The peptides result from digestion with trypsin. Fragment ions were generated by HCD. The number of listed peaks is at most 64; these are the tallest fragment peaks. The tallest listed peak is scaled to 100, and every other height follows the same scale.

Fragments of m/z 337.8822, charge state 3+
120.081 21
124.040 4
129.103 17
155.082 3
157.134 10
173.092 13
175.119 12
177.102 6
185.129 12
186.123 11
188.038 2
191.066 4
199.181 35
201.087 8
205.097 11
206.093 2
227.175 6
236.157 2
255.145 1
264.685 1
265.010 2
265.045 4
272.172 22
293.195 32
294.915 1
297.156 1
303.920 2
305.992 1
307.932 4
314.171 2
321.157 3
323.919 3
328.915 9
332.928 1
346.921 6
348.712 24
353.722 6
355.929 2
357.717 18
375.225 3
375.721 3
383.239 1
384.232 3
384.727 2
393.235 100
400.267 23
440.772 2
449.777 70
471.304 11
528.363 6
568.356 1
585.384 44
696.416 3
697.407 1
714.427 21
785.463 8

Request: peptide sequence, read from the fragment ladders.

The neutral mass of the precursor (m/z 337.8822, 3+) is 1010.625 Da.

y series | from C-terminus | start H2O + H+ (19.018):
y1 175.119: +156.101 = R
y2 272.172: +97.053 = P
y3 400.267: +128.095 = K
y4 528.363: +128.096 = K
y5 585.384: +57.021 = G
y6 714.427: +129.043 = E
y7 785.463: +71.036 = A
Delta (MH+ - last y): 226.17 = possibly L/I + L/I

Partial sequence: {226.17}AEGKKPR.

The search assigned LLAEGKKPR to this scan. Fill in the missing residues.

226.17 = LL (calculated 226.168)
Peptide mass: 1010.624 Da (calculated).

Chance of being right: 99%
Peak labels:
157.134 int. LA-CO
173.092 int. AE-CO
175.119 y1
185.129 int. LA
186.123 int. GK
199.181 a2
201.087 int. AE
227.175 b2
255.145 y2-NH3
264.685 y4²⁺
272.172 y2
293.195 y5²⁺
314.171 int. LAE
348.712 y6-H2O²⁺
357.717 y6²⁺
383.239 y3-NH3
384.232 y7-H2O²⁺
393.235 y7²⁺
400.267 y3
440.772 y8-H2O²⁺
449.777 y8²⁺
528.363 y4
568.356 y5-NH3
585.384 y5
696.416 y6-H2O
697.407 y6-NH3
714.427 y6
785.463 y7